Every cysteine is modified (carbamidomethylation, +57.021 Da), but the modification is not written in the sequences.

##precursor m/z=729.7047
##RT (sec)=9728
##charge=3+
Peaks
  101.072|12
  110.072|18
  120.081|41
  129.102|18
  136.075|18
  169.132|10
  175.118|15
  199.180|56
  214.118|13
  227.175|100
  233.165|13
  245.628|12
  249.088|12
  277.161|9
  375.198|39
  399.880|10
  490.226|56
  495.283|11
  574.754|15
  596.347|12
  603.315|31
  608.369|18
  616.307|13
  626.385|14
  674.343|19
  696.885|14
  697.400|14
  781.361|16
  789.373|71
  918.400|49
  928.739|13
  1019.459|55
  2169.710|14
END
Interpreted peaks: 175.118 -> y1 +R; 375.198 -> y3 +AE; 490.226 -> y4 +D; 674.343 -> y6 +AI; 789.373 -> y7 +D; 1019.459 -> y9 +TE; 781.361 -> y14++; 227.175 -> b2 +IL; 626.385 -> b6; 199.180 -> a2; 249.088 -> internal-M[Oxidation]T; 101.072 -> imm. Q
Likeliest peptide: ILLQGTPVAQM[Oxidation]TEDAIDAER (prob. 0.99)
Molecular formula: C92H155N25O34S
Precursor mass error: +1.5 ppm
Explained intensity: 56%
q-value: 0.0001
Order not fixed by the main ion series: L3-T6, P7-M11, T12-E13, A15-I16, A18-E19

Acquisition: The sample originates from Macaca mulatta. Experimental condition: material: cerebrospinal fluid. Enzymatic digestion was performed using trypsin. Fragment spectra were generated by HCD and measured on Q Exactive.